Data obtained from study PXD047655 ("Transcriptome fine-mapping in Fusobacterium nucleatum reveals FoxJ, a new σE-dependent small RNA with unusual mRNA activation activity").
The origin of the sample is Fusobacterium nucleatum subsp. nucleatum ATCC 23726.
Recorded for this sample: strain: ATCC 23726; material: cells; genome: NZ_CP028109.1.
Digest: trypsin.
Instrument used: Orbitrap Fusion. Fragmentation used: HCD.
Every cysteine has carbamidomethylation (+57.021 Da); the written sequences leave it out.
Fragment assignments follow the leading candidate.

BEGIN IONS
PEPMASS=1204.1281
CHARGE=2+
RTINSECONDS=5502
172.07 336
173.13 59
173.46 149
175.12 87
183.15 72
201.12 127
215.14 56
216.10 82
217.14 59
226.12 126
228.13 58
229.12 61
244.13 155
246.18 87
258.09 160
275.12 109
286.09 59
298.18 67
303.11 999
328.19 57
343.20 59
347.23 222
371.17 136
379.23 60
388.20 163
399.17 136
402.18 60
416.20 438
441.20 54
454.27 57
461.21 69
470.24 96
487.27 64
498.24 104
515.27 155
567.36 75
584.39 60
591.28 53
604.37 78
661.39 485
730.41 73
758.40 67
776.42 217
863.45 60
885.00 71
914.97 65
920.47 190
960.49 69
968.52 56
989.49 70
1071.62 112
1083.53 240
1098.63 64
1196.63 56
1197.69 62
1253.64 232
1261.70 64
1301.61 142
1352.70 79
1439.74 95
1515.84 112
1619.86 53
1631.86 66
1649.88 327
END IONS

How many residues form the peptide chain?
The peptide has 24 residues.

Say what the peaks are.
246.18 → y2 +VK
347.23 → y3 +T
604.37 → y6 +GSI
661.39 → y7 +G
776.42 → y8 +N[Deamidated]
863.45 → y9 +S
920.47 → y10 +G
1083.53 → y11 +Y
1196.63 → y12 +I
1253.64 → y13 +G
1352.70 → y14 +V
1439.74 → y15 +S
1649.88 → y17 +PL
172.07 → b2 +GN
303.11 → b3 +M
416.20 → b4 +L
515.27 → b5 +V
968.52 → b9
1631.86 → b16
286.09 → b3-NH3
399.17 → b4-NH3
498.24 → b5-NH3
275.12 → a3
388.20 → a4
487.27 → a5
173.13 → int(LS-CO)
201.12 → int(LS)
215.14 → int(IT)
244.13 → int(DK)
298.18 → int(PLS)
328.19 → int(LVD)
343.20 → int(VDK)
454.27 → int(DKPL)

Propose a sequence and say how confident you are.
GNMLVDKPLSVGIYGSN[Deamidated]GGSITVK, probability 0.99

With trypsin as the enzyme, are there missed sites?
No, none.

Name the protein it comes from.
Outer membrane autotransporter barrel domain protein (HMPREF0397_1639, D5REK4), residues 2838 to 2861.